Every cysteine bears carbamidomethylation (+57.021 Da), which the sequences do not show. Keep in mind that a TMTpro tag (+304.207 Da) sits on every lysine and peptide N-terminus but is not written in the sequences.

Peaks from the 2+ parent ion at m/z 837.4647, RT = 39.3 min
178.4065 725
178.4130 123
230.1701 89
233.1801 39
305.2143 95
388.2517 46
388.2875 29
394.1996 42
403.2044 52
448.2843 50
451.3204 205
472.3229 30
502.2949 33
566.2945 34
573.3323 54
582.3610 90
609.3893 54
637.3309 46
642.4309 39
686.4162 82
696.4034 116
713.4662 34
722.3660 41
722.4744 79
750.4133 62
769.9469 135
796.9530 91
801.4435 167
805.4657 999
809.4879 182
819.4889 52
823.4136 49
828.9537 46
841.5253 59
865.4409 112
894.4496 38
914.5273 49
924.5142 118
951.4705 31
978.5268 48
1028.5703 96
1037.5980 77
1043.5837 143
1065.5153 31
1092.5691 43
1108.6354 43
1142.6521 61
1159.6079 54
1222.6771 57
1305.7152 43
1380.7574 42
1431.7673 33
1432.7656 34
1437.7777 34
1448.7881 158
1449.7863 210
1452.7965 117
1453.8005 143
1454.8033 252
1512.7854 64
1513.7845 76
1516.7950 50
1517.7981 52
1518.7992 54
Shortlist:
1) M[Oxidation]NALDLNMK (99%)
Modifications: oxidation on M1 | Chemical formula: C59[13C]14H126N14[15N]4O21S2 | Precursor error: +0.7 ppm | Matched intensity: 45% | Bond coverage: 8 of 8 | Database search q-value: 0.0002 | Protein match: Heme oxygenase 2 (HMOX2, P30519) | Residues: 206-214 | Organism: Homo sapiens | Precursor neutral mass: 1672.915 Da | Order taken from the database: none
Ion assignments: {"precursor-CH4SO^2": 805.4657, "y(1)": 451.3204, "y(4)": 809.4879, "b(5)-CH4SO": 801.4435, "y(5)": 924.5142, "y(3)": 696.4034, "b(5)": 865.4409, "b(7)-CH4SO": 1028.5703, "tag ion": 305.2143, "y(2)": 582.3610, "b(4)-CH4SO": 686.4162, "y(6)": 1037.5980, "b(4)": 750.4133, "y(8)": 1222.6771, "b(8)-CH4SO": 1159.6079, "b(3)-CH4SO": 573.3323, "b(6)-CH4SO": 914.5273, "b(6)": 978.5268, "b(3)": 637.3309, "precursor-NH3^2": 828.9537, "y(7)": 1108.6354, "b(7)": 1092.5691, "b(2)": 566.2945, "b(2)-CH4SO": 502.2949}

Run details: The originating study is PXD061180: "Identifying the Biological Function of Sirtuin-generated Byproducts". The material is from Homo sapiens. Recorded for this sample: strain: HCT116; material: cell lysate; extract: soluble fraction after 48-58 °C heat gradient; multiplexed treatments: water control, O-acetyl-ADP-ribose, ADP-ribose, nicotinamide, NAD, AMP (1 mM each). The sample was digested using trypsin. Recorded with HCD fragmentation (instrument: Orbitrap Fusion Lumos).